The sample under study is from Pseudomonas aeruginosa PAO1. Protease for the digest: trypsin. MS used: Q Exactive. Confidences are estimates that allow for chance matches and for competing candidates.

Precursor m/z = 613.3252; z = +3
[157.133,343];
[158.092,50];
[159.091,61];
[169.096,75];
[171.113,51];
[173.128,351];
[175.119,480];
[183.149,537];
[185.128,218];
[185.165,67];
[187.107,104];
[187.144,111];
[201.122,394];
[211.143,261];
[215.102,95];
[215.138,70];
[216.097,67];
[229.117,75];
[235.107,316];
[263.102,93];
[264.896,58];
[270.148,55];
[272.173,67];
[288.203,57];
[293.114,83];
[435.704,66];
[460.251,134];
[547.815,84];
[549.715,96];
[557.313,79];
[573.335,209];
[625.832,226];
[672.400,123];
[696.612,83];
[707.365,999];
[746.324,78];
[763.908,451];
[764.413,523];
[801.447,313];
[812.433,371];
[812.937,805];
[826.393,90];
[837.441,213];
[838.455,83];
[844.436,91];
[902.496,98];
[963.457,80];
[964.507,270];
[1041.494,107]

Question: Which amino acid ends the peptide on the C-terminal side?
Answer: Arginine, written R.

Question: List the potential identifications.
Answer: VDPLYAWRPTSTYIR, 99%

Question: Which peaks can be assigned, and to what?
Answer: 158.092 y_1-NH3, 159.091 imm W, 175.119 y_1, 187.107 a_2, 215.102 b_2, 288.203 y_2, 625.832 y_10^2, 707.365 y_11^2, 763.908 y_12^2, 764.413 y_12^2 isotope, 812.433 y_13^2, 837.441 y_7

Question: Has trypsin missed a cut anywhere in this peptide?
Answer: The peptide contains none.

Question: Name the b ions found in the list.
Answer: b2.

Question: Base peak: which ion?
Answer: The peak at m/z 707.365 comes from y_11^2, that is, the last 11 residues (YAWRPTSTYIR), charge 2+.

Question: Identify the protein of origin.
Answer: aconitate hydratase (PA0794, Q9I5E4), residues 600 to 614.